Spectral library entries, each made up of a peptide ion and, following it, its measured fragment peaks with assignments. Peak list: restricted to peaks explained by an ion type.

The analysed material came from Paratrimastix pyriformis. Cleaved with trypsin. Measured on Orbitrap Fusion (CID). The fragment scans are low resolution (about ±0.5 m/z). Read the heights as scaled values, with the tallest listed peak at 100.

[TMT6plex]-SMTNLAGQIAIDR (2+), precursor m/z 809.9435
(1145.62 24) = b9
(1032.45 26) = b8
(847.46 29) = b6
(843.46 27) = y8
(800.95 100) = precursor-H2O++
(776.40 39) = b5
(772.36 33) = y7
(474.34 20) = y4
Assignment confidence: 99%

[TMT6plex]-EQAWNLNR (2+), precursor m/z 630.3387
(1085.68 31) = b7
(971.48 19) = b6
(901.50 30) = y7
(884.49 6) = y7-NH3
(858.38 31) = b5
(773.30 16) = y6
(744.40 23) = b4
(702.29 13) = y5
(621.59 100) = precursor-H2O++
(558.24 29) = b3
(530.29 5) = a3
(516.32 7) = y4
(487.27 17) = b2
(459.27 4) = a2
(402.27 4) = y3
(359.21 19) = b1
(331.21 8) = a1
(272.22 6) = y2-NH3
Assignment confidence: 99%

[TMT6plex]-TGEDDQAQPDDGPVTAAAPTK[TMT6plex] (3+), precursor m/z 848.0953
(1458.65 3) = b12
(1401.64 3) = b11
(1075.67 32) = b8 isotope
(1074.48 52) = b8
(984.81 25) = b18++
(976.12 4) = b18-H2O++
(949.85 52) = b17++
(947.46 3) = b7 isotope
(946.42 6) = b7
(905.14 33) = b16-H2O++
(888.48 6) = y7
(878.39 10) = b15++
(869.49 5) = b15-H2O++
(828.00 7) = b14++
(788.44 3) = y6 isotope
(787.47 6) = y6
(735.29 32) = y13++
(717.43 8) = y5 isotope
(716.31 17) = y5
(646.32 8) = y4 isotope
(645.32 25) = y4
(575.35 27) = y3 isotope
(574.34 100) = y3
(556.34 2) = y3-H2O
(376.25 3) = y1
Assignment confidence: 99%

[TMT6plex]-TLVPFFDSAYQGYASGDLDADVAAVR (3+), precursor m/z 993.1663
(1370.86 21) = b10
(1353.11 31) = b24++
(1317.55 56) = b23++
(1282.04 53) = b22++
(1259.69 16) = y13
(1189.62 26) = y12 isotope
(1188.73 52) = y12
(1102.60 20) = y11 isotope
(1101.71 34) = y11
(1044.39 15) = y10
(929.41 17) = y9
(895.59 47) = b14++
(860.04 40) = b13++
(816.30 34) = y8
(630.23 18) = y6 or y13++
(543.40 100) = b3
(515.13 16) = y5
(444.33 17) = b2
(416.31 37) = y4
(345.24 25) = y3
Assignment confidence: 99%

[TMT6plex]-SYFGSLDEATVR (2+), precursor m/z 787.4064
(1399.72 6) = b11
(1381.76 6) = b11-H2O
(1300.69 7) = b10
(1282.66 5) = b10-H2O
(1257.79 15) = y11
(1199.71 9) = b9
(1128.67 27) = b8
(1094.69 22) = y10
(999.59 100) = b7
(947.51 21) = y9
(890.40 4) = y8
(884.53 13) = b6
(866.43 3) = b6-H2O
(803.49 3) = y7
(778.43 41) = precursor-H2O++
(772.35 6) = b5 isotope
(771.30 10) = b5
(753.34 3) = b5-H2O
(690.27 5) = y6
(684.35 8) = b4
(627.27 15) = b3
(599.31 6) = a3
(576.29 6) = y5 isotope
(575.22 79) = y5
(557.29 6) = y5-H2O
(480.19 14) = b2
(452.21 5) = a2
(446.26 22) = y4
(317.20 7) = b1
Assignment confidence: 99%

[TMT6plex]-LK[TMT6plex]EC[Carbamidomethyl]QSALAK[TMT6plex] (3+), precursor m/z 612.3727
(747.08 50) = y9++
(730.46 50) = b9++
(718.32 49) = y5
(695.02 82) = b8++
(638.36 84) = b7++
(631.31 27) = y4
(629.37 31) = b7-H2O++
(606.24 100) = precursor-H2O+++
(602.92 87) = b6++
(560.37 65) = y3
(559.33 50) = b5++ or y8-H2O++
(495.42 26) = b4++ or y7-NH3++
(447.25 63) = y2
(376.35 56) = y1
Assignment confidence: 99%